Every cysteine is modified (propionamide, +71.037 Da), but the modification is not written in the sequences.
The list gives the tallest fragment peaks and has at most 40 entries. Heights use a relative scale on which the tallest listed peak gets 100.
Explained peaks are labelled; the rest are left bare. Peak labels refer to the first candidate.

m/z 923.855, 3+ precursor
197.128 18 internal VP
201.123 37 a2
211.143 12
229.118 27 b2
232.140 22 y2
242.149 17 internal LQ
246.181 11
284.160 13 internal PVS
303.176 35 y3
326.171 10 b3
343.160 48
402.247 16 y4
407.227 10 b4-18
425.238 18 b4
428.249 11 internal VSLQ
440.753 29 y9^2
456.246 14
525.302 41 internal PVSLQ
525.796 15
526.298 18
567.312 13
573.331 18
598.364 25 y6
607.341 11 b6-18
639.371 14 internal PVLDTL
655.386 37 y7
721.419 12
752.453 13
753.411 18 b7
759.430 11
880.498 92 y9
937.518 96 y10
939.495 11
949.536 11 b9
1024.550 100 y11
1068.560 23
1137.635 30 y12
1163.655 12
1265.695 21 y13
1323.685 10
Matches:
#1 EVPVSLQPVLDTLLQLSGPQGPVVAGR, 99%
Modifications: none | Calculated mass: 2768.5436 Da | Backbone bonds with an ion: 15 of 26 | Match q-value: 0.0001 | Protein match: WD repeat-containing protein 81 (WDR81, A0A3S5ZPK5) | Organism: Bos taurus | Order not shown by the fragments: E1-V2, S5-Q7, P8-V9, L10-L14, P19-Q20, P22-V23, G26-R27

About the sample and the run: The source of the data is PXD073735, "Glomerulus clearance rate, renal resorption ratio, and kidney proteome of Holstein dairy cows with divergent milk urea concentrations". Source species: Bos taurus. The sample: strain: German Holstein; material: kidney cortex and medulla; medium: total mixed ration, 15% crude protein. Proteins were cut into peptides with trypsin. Spectra were acquired on Q Exactive HF.